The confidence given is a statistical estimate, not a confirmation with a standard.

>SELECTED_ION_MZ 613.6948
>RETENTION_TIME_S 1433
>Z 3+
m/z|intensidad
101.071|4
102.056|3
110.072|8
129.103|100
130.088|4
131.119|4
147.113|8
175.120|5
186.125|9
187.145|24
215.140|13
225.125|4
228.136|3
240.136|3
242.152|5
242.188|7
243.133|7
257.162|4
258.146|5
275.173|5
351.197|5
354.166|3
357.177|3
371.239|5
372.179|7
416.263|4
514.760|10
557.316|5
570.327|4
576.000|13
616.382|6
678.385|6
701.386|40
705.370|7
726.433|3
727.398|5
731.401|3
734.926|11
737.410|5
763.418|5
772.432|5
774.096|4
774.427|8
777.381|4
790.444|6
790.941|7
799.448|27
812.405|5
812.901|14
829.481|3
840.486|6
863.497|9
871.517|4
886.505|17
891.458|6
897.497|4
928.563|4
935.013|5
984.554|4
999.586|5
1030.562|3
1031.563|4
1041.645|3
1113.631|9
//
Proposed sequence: IKELEINLGKPSLEQK (0.99)
Mods: none
Molecular formula: C82H143N21O26
Precursor error: +6.1 ppm
Matched intensity: 59%
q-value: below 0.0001
Protein match: Valine--tRNA ligase (valS, Q6LZP0)
Protein positions: 787-802
Stretches of unproven order: E5-I6, P11-E14
What each peak is:
101.071  Q immonium
102.056  E immonium
129.103  y1-18
130.088  y1-17
147.113  y1
242.188  b2
257.162  y2-18
258.146  y2-17
275.173  y2
351.197  y6^2
354.166  int(ELE-18)
357.177  int(EIN)
372.179  int(ELE)
557.316  y10^2
576.000  y15^3
678.385  y12^2
701.386  y6
734.926  y13^2
790.444  y14-18^2
790.941  y14-17^2
799.448  y14^2
829.481  y7
840.486  b7
863.497  y15^2
886.505  y8
999.586  y9
1113.631  y10

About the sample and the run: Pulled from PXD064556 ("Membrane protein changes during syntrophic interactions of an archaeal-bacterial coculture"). Organisms in this study: Nitratidesulfovibrio vulgaris str. Hildenborough and Methanococcus maripaludis S2. Sample details: material: whole cells; medium: CCMA medium, anaerobic, 37 °C; time: stationary phase. Protease: trypsin. Acquired on Orbitrap Exploris 480 with HCD.